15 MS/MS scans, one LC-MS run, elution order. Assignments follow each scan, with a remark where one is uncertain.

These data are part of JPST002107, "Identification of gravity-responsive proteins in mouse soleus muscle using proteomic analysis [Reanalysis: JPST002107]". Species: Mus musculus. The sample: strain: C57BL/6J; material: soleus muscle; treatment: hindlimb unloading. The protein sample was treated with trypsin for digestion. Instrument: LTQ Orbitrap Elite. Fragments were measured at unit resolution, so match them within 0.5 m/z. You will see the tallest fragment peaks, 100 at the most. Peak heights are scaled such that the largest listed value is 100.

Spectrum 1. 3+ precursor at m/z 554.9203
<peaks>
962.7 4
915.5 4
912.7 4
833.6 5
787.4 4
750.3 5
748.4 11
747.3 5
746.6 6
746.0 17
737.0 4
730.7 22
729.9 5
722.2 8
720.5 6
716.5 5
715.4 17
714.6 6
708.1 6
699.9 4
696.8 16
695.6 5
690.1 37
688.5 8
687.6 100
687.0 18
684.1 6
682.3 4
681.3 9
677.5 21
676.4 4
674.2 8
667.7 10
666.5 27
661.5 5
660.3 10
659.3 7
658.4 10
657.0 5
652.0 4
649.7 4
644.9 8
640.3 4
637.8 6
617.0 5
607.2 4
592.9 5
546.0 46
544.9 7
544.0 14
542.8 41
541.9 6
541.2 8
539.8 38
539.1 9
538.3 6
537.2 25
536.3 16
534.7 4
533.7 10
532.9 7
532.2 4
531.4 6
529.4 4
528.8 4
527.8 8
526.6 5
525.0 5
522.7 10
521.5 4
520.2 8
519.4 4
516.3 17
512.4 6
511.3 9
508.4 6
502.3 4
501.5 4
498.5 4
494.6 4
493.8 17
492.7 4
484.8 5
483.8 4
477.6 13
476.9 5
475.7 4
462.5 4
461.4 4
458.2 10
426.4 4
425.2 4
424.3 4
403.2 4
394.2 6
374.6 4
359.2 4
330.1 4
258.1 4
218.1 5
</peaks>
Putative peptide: QAEEAEEQAN[Deamidated]TNLSK
Reliability: low, 45%
Runners-up: QAEEAEEQANTN[Deamidated]LSK, low, 45%
The fragments leave the site open.
Identified fragments (top candidate): 458.2 is b(4)+ or b(8)++, 461.4 is y(4)+, 493.8 is b(9)++, 511.3 is b(5)-H2O+, 529.4 is b(5)+, 658.4 is b(6)+, 660.3 is y(6)-NH3+, 661.5 is y(6)-NH3+ M+1, 677.5 is y(6)+, 715.4 is b(13)++, 748.4 is y(7)+, 787.4 is b(7)+, 915.5 is b(8)+

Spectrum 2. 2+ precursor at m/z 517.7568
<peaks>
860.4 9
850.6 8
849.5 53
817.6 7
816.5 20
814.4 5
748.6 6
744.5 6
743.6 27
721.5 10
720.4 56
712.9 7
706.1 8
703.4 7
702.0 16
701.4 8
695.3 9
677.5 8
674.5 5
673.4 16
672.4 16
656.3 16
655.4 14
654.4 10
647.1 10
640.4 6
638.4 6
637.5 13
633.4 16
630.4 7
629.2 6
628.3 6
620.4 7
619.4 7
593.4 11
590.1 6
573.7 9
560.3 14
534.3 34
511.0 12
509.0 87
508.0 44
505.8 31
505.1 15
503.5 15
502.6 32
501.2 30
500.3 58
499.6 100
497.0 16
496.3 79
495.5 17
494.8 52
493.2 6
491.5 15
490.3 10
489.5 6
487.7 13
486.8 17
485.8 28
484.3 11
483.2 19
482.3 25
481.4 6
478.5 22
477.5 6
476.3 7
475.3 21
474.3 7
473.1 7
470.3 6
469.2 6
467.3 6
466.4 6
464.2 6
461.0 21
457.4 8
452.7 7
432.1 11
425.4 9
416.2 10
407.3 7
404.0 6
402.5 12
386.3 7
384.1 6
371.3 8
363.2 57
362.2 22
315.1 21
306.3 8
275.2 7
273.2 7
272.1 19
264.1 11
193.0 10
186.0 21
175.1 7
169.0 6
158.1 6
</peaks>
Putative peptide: NAESVK[Carbamyl]GMR
Reliability: fairly high, 90%
Identified fragments: 169.0 is b(2)-NH3+, 175.1 is y(1)+, 186.0 is b(2)+, 306.3 is y(2)+, 315.1 is b(3)+, 363.2 is y(3)+, 384.1 is b(4)-H2O+, 425.4 is y(7)++, 461.0 is y(8)++, 509.0 is precursor-H2O++, 534.3 is y(4)+, 633.4 is y(5)+, 654.4 is b(6)-H2O+, 655.4 is b(6)-NH3+, 672.4 is b(6)+, 703.4 is y(6)-NH3+, 720.4 is y(6)+, 721.5 is y(6)+ M+1, 849.5 is y(7)+, 850.6 is y(7)+ M+1, 860.4 is b(8)+

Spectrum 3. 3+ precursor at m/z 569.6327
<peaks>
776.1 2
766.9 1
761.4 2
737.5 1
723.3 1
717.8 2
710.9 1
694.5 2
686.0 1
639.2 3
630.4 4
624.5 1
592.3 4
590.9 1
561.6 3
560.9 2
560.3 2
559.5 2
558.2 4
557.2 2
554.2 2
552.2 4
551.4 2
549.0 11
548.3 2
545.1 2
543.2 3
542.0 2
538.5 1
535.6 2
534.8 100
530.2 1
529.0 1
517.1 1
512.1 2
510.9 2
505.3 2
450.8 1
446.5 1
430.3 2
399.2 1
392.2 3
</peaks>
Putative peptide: RPLEQPGLEQ[Deamidated]QPSAR
Reliability: very low, 25%
Runners-up: R[Deamidated]PLEQPGLEQQPSAR, very low, 10%; RPLEQ[Deamidated]PGLEQQPSAR, very low, 5%; RPLEQPGLEQQ[Deamidated]PSAR, very low, 5%
The fragments leave the site open.
Identified fragments (top candidate): 558.2 is y(5)+, 776.1 is y(14)++

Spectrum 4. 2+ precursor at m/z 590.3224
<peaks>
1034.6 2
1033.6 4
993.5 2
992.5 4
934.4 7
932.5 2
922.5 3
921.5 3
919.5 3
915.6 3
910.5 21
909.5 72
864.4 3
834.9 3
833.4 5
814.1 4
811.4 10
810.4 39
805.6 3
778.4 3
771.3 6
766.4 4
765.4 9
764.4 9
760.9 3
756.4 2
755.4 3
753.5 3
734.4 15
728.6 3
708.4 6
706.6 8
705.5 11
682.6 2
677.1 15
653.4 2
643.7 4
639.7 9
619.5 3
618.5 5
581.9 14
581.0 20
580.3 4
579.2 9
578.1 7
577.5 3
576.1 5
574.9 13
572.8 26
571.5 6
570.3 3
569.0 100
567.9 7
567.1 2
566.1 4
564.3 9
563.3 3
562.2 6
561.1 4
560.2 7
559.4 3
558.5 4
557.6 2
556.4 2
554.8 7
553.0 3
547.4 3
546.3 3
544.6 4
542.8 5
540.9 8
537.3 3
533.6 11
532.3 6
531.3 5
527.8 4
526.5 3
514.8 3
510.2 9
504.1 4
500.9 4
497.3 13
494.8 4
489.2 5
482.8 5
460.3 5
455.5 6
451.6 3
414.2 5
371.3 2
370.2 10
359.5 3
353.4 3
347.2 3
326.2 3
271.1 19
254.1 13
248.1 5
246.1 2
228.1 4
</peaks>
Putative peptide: VK[Carbamyl]VGNEYVTK
Reliability: medium, 70%
Runners-up: [Carbamyl]-VKVGNEYVTK, very low, 20%
The fragments leave the site open.
Identified fragments (top candidate): 248.1 is y(2)+, 254.1 is b(2)-NH3+, 271.1 is b(2)+, 347.2 is y(3)+, 370.2 is b(3)+, 371.3 is b(3)+ M+1, 510.2 is y(4)+, 810.4 is y(7)+, 811.4 is y(7)+ M+1, 833.4 is b(7)+, 909.5 is y(8)+, 910.5 is y(8)+ M+1, 932.5 is b(8)+, 1033.6 is b(9)+, 1034.6 is b(9)+ M+1

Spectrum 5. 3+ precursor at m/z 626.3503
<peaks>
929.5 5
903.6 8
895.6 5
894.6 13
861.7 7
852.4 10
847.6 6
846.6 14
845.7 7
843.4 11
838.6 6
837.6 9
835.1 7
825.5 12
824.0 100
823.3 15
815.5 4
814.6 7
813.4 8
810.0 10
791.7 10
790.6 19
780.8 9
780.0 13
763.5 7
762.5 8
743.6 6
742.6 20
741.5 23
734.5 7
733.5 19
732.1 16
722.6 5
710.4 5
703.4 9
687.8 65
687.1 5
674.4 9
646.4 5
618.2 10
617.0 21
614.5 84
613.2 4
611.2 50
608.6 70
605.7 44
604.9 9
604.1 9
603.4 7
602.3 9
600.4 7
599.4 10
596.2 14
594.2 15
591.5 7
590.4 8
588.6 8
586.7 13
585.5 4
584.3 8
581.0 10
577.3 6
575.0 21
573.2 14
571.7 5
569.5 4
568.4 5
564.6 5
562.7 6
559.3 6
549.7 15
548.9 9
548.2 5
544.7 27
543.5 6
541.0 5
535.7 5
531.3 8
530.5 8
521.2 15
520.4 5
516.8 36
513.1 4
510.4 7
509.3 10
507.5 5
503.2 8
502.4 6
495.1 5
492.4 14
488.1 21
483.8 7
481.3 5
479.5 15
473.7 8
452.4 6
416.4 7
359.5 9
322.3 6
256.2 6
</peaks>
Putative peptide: [Carbamidomethyl]-RKPLNIDHLSDDKLR
Reliability: very low, 20%
Runners-up: RK[Carbamidomethyl]PLNIDHLSDDKLR, very low, 15%
The fragments leave the site open.
Identified fragments (top candidate): 416.4 is y(3)+, 492.4 is y(8)++, 516.8 is b(8)++, 531.3 is y(4)+, 549.7 is y(9)++, 573.2 is b(9)++, 646.4 is y(5)+, 733.5 is y(6)+, 734.5 is y(6)+ M+1, 846.6 is y(7)+, 847.6 is y(7)+ M+1, 852.4 is b(14)++, 894.6 is b(7)+, 895.6 is b(7)+ M+1

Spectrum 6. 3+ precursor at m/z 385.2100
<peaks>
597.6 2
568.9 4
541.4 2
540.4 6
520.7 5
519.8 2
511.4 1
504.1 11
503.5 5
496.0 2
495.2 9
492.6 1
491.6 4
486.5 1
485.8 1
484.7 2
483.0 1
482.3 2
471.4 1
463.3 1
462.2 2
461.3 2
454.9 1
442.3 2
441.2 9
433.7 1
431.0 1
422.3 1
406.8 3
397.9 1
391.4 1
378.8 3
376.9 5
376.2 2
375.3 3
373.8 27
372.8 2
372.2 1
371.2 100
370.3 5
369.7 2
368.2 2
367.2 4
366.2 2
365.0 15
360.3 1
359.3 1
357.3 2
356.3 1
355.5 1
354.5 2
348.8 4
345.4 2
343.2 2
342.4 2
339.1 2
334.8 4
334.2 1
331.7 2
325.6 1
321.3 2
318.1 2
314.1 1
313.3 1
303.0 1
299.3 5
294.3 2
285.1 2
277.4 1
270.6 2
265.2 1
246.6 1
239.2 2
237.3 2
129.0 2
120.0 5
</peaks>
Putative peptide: [Carbamyl]-FGHTKVFFK
Reliability: low, 45%
Runners-up: FGHTK[Carbamyl]VFFK, very low, 35%
The fragments leave the site open.
Identified fragments (top candidate): 120.0 is immonium F, 334.8 is y(5)++, 367.2 is b(3)-H2O+, 441.2 is y(3)+, 442.3 is y(3)+ M+1, 482.3 is y(8)++, 495.2 is b(8)-H2O++, 504.1 is b(8)++, 540.4 is y(4)+, 541.4 is y(4)+ M+1

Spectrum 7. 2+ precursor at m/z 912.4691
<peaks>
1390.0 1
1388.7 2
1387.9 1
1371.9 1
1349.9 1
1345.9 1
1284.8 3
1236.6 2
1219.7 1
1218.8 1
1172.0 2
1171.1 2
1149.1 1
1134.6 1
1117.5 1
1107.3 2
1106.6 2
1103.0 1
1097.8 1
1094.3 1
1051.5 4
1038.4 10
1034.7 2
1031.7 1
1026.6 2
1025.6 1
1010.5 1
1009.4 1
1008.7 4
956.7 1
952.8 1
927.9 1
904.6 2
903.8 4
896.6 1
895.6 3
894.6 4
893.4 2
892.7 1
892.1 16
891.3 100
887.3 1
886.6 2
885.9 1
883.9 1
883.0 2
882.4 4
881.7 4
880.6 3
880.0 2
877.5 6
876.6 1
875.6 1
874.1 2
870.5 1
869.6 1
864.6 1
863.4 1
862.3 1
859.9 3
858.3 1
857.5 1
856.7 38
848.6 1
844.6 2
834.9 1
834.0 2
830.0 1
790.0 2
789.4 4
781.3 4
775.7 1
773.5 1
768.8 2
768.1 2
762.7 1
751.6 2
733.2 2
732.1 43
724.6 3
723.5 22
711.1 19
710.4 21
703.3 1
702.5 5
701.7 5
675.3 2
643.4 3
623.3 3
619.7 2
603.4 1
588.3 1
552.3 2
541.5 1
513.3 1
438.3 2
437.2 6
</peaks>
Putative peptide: unidentified

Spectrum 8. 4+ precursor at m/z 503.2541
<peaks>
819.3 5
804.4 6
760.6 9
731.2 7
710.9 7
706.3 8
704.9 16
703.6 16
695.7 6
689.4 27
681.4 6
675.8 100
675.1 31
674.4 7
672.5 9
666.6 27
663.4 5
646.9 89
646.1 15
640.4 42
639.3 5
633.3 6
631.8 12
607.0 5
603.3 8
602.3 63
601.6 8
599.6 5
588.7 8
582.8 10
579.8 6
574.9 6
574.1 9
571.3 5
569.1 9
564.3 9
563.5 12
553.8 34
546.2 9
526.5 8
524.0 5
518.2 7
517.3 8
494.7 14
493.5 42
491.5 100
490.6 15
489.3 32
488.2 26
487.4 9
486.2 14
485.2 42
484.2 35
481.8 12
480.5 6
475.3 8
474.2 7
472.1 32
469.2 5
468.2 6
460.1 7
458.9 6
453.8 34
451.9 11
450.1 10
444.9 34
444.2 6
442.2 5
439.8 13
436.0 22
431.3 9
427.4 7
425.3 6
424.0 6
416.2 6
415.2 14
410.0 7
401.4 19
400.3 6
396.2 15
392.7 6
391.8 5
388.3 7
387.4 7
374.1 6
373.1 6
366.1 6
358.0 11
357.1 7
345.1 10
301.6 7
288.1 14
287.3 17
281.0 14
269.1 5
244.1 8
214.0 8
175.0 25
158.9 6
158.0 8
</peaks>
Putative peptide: [Carbamidomethyl]-SSKELEDMNQKLFDLR
Reliability: very low, 30%
Runners-up: SSK[Carbamidomethyl]ELEDMNQKLFDLR, very low, 25%; SSKE[Carbamidomethyl]LEDMNQKLFDLR, very low, 15%
The fragments leave the site open.
Identified fragments (top candidate): 175.0 is y(1)+, 396.2 is y(6)++, 450.1 is b(11)+++, 489.3 is b(4)+ or b(8)++, 546.2 is b(9)++, 582.8 is y(9)++, 602.3 is b(5)+, 603.3 is b(5)+ M+1, 640.4 is y(10)++, 663.4 is y(5)+, 704.9 is y(11)++

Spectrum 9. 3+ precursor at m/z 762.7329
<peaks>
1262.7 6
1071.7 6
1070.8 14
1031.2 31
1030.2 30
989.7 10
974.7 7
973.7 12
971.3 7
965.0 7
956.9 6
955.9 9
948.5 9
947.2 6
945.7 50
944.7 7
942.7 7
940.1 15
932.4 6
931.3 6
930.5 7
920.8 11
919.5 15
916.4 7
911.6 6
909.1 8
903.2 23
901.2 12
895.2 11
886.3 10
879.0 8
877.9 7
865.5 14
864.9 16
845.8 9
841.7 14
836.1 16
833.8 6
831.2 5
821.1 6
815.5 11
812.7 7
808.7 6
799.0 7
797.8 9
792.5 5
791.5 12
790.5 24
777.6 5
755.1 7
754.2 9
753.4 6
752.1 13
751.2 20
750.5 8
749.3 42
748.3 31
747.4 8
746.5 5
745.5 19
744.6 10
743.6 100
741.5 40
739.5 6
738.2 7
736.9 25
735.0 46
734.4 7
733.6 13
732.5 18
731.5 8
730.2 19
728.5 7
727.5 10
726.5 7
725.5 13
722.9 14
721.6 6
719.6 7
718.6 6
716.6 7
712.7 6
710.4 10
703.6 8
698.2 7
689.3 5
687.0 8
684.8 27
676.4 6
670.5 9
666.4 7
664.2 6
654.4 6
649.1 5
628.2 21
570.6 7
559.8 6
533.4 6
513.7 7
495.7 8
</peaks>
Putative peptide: AKVKLEQQVDDLEGSLEQEK
Reliability: medium, 80%
Identified fragments: 684.8 is b(12)++, 745.5 is y(13)++, 749.3 is b(13)++, 790.5 is y(7)+, 791.5 is y(7)+ M+1, 919.5 is y(8)+, 930.5 is y(16)++, 1070.8 is b(19)++

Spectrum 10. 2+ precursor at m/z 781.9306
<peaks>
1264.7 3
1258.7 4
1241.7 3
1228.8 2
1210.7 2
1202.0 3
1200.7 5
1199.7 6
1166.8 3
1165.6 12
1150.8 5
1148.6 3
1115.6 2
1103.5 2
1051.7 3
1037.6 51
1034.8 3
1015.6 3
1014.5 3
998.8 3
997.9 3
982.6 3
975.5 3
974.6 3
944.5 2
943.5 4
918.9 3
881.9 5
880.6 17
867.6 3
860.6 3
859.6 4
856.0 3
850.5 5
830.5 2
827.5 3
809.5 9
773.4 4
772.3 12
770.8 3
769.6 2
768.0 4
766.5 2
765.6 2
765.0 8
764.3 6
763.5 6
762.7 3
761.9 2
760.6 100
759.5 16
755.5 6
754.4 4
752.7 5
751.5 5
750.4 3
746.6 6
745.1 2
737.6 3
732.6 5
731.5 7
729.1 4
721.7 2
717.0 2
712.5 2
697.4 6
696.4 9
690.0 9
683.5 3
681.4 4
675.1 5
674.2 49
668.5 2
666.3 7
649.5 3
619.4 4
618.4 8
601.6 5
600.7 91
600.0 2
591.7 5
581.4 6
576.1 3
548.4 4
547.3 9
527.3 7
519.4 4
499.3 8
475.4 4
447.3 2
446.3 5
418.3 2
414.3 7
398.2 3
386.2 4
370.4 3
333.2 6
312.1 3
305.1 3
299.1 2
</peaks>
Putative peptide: IANVNK[Carbamyl]ALDYIASK
Reliability: low, 40%
Identified fragments: 299.1 is b(3)+, 398.2 is b(4)+, 418.3 is y(4)+, 581.4 is y(5)+, 666.3 is b(6)-NH3+, 683.5 is b(6)+, 690.0 is y(12)++, 696.4 is y(6)+, 754.4 is b(7)+, 809.5 is y(7)+, 850.5 is b(8)-NH3+, 867.6 is b(8)+, 880.6 is y(8)+, 982.6 is b(9)+, 1051.7 is y(9)+, 1148.6 is y(10)-NH3+, 1165.6 is y(10)+, 1166.8 is y(10)+ M+1, 1241.7 is b(11)-NH3+, 1258.7 is b(11)+, 1264.7 is y(11)+

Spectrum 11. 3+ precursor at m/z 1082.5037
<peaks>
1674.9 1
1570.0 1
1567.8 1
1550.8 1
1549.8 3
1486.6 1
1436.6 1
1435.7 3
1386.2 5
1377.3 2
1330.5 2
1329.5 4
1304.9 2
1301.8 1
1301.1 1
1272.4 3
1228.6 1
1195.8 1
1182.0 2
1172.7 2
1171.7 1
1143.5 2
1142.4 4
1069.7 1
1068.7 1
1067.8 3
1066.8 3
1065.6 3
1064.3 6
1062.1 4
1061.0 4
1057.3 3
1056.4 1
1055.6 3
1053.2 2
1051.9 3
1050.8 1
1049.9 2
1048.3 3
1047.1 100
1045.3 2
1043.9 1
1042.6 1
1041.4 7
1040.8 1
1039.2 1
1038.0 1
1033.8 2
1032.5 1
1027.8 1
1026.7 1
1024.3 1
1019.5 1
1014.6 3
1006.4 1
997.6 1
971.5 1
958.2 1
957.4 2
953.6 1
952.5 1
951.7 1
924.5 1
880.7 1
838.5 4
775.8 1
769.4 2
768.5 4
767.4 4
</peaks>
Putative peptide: no reliable match

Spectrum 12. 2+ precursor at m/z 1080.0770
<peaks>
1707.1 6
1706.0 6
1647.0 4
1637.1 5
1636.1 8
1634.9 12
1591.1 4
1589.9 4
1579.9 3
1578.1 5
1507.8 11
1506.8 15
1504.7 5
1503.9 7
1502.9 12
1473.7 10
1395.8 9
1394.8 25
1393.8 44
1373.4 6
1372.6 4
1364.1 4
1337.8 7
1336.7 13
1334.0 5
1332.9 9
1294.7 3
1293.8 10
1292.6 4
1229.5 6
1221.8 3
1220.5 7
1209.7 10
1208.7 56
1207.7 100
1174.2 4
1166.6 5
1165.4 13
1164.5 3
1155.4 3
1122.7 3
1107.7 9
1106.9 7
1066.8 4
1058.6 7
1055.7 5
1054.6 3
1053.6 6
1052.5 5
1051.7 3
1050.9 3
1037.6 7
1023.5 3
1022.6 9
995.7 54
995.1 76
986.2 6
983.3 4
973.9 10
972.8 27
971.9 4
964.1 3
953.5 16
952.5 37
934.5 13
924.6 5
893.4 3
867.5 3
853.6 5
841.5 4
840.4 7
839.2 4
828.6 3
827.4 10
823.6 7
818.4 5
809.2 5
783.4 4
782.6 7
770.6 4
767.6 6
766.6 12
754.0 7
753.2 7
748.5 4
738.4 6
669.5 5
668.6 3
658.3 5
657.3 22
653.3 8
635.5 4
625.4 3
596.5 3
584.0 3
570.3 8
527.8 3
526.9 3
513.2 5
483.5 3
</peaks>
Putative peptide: GLP[Oxidation]GIAGALGEP[Oxidation]GPLGISGPP[Oxidation]GAR
Reliability: medium, 65%
Identified fragments: 513.2 is y(5)+, 570.3 is y(6)+, 625.4 is a(8)+, 653.3 is b(8)+, 657.3 is y(7)+, 658.3 is y(7)+ M+1, 738.4 is a(9)+, 748.5 is b(9)-H2O+, 754.0 is y(16)++, 766.6 is b(9)+, 767.6 is b(9)+ M+1, 770.6 is y(8)+, 823.6 is b(10)+, 827.4 is y(9)+, 828.6 is y(9)+ M+1, 924.6 is a(11)+, 934.5 is b(11)-H2O+, 952.5 is b(11)+, 953.5 is b(11)+ M+1, 995.1 is y(22)++, 1037.6 is y(11)+, 1122.7 is b(13)+, 1207.7 is y(13)+, 1208.7 is y(13)+ M+1, 1332.9 is b(15)+, 1334.0 is b(15)+ M+1, 1336.7 is y(14)+, 1337.8 is y(14)+ M+1, 1393.8 is y(15)+, 1394.8 is y(15)+ M+1, 1502.9 is b(17)+, 1503.9 is b(17)+ M+1, 1506.8 is y(16)+, 1507.8 is y(16)+ M+1, 1589.9 is b(18)+, 1591.1 is b(18)+ M+1, 1634.9 is y(18)+, 1636.1 is y(18)+ M+1, 1647.0 is b(19)+, 1706.0 is y(19)+, 1707.1 is y(19)+ M+1

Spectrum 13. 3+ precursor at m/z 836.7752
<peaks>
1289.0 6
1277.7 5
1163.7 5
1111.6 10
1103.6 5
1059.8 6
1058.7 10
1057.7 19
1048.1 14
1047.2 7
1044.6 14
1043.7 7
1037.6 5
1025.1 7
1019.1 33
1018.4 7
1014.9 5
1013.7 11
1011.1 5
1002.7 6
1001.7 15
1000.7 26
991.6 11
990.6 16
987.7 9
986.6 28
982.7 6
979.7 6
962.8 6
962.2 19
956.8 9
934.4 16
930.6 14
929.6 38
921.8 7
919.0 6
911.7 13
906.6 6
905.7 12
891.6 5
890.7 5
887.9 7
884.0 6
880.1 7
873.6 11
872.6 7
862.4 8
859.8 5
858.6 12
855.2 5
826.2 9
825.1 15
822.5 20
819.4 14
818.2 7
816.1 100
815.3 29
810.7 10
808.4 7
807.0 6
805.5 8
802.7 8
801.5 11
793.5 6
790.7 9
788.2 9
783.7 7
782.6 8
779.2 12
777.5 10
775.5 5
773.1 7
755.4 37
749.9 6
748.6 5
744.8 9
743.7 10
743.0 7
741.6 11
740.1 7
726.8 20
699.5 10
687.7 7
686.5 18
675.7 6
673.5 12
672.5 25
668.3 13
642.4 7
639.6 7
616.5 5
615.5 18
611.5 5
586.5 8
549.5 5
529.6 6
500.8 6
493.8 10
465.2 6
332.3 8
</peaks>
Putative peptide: none found

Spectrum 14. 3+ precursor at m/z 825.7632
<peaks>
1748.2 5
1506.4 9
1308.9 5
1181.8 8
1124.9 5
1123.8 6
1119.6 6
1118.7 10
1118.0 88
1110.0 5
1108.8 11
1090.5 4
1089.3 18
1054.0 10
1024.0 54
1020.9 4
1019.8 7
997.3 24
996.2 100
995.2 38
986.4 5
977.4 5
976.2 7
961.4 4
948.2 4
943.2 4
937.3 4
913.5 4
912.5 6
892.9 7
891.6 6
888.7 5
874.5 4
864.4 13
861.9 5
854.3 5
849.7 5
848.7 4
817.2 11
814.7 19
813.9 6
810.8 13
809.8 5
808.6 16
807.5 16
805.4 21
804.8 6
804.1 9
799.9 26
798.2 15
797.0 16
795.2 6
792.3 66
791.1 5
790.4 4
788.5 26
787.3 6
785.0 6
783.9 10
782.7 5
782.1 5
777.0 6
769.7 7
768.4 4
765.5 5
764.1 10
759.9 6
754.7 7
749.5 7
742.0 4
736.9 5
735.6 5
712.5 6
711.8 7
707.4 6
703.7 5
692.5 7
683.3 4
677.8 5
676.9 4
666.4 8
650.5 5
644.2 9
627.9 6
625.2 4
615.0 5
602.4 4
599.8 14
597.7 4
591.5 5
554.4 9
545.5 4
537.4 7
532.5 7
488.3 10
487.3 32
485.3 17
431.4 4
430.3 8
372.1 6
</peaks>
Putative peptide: LKGADPEETILNAFKVFDPE[Carbamidomethyl]GK
Reliability: low, 60%
Runners-up: LKGADPEETILNAFKVFDPEGK[Carbamidomethyl], very low, 10%; LKGADPEETILNAFKVFD[Carbamidomethyl]PEGK, very low, 5%
The fragments leave the site open.
Identified fragments (top candidate): 372.1 is y(3)-H2O+, 485.3 is b(5)+, 487.3 is y(4)+, 488.3 is y(4)+ M+1, 554.4 is a(6)+, 602.4 is y(5)+, 676.9 is b(13)++, 749.5 is y(6)+, 788.5 is y(21)+++, 805.4 is b(15)-H2O++, 814.7 is b(15)++, 864.4 is b(16)++, 995.2 is b(18)++, 996.2 is y(17)++, 1089.3 is y(19)++, 1108.8 is y(20)-H2O++, 1118.0 is y(20)++, 1123.8 is y(9)+, 1124.9 is y(9)+ M+1, 1181.8 is y(21)++

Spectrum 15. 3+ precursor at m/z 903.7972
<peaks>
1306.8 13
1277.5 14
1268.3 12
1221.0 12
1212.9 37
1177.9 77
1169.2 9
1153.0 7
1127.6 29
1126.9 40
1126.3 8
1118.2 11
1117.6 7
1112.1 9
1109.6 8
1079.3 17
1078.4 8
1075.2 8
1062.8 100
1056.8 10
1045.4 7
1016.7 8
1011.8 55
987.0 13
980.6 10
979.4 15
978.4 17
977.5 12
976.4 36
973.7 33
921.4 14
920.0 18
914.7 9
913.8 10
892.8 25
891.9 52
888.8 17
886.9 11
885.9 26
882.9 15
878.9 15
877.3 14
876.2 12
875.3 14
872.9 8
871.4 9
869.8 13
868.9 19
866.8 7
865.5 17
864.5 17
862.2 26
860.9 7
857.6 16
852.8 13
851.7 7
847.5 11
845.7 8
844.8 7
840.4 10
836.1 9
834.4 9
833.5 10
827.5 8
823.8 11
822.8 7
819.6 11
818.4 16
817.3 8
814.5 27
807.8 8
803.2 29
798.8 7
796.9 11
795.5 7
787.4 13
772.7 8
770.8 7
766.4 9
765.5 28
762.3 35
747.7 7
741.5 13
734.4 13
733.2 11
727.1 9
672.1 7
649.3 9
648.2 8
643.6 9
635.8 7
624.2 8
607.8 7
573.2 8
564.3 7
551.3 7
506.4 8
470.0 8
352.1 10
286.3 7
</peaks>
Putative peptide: VGEATETALTTLVEK[Carbamidomethyl]MNVFNTEVR
Reliability: low, 40%
Runners-up: VGEATETALTTLVE[Carbamidomethyl]KMNVFNTEVR, very low, 20%; VGEATETALTTLVEKM[Carbamidomethyl]NVFNTEVR, very low, 10%
The fragments leave the site open.
Identified fragments (top candidate): 286.3 is b(3)+, 762.3 is y(12)++, 765.5 is y(6)+, 766.4 is y(6)+ M+1, 818.4 is y(13)++, 847.5 is y(7)-NH3+, 864.5 is y(7)+, 866.8 is b(16)++, 868.9 is y(14)++, 976.4 is y(16)++, 978.4 is y(8)+, 1011.8 is y(17)++, 1109.6 is y(9)+, 1126.9 is y(19)++, 1212.9 is y(21)++, 1268.3 is b(23)++ or y(22)-H2O++, 1277.5 is y(22)++